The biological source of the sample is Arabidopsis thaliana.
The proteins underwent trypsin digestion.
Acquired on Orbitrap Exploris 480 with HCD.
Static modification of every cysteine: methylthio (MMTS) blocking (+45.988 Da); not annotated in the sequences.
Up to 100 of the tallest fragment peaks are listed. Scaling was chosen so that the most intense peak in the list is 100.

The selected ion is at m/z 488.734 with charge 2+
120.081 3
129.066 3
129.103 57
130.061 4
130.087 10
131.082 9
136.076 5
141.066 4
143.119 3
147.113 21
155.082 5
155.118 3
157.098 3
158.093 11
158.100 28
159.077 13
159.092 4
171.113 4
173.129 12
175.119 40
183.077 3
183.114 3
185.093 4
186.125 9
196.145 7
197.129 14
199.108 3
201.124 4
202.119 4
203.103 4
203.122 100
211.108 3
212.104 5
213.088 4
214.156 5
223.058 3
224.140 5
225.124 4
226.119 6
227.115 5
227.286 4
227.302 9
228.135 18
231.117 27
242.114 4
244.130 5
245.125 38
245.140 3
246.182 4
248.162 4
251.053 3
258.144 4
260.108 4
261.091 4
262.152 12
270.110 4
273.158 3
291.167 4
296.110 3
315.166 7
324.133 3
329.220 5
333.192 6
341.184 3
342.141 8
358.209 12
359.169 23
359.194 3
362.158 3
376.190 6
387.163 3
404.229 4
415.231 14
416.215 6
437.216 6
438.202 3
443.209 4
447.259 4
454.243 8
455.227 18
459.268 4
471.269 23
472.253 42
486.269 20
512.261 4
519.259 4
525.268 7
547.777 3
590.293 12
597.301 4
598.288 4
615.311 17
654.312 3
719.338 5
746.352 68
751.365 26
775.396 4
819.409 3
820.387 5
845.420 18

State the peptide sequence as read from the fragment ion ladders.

The precursor appears at m/z 488.734 with charge 2+; its neutral mass is 975.453 Da.

y fragments, read from the C-terminus, starting with one water and one proton (19.018):
y1 147.113: +128.095 = K
y3 358.209: +211.096 = a gap, perhaps N + P
y4 415.231: +57.022 = G
y5 486.269: +71.038 = A
y6 615.311: +129.042 = perhaps E
y7 746.352: +131.041 = M
y8 845.420: +99.068 = V
Intact peptide (MH+) less the final y ion: 131.04 = M

b series read N-terminus first; origin at a proton (1.007):
b2 231.117: +230.110 = a gap, perhaps E + T, or M + V
b3 362.158: +131.041 = M

What the steps support is MVM[gap 129.042]AG[gap 211.096]K; they leave the rest open.

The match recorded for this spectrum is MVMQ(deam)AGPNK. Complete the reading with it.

Q(deam) weighs 129.043, for the gap of 129.042.
PN weighs 211.096, for the gap of 211.096.
The peptide's calculated mass is 975.452 Da.

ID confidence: 0.99
Ions assigned: 147.11 is y1 +K, 358.21 is y3 +PN, 415.23 is y4 +G, 486.27 is y5 +A, 615.31 is y6 +Q(deam), 746.35 is y7 +M, 845.42 is y8 +V, 231.12 is b2 +MV, 362.16 is b3 +M, 129.10 is y1-H2O, 130.09 is y1-NH3, 244.13 is y2-NH3, 341.18 is y3-NH3, 598.29 is y6-NH3, 203.12 is a2, 226.12 is int(AGP)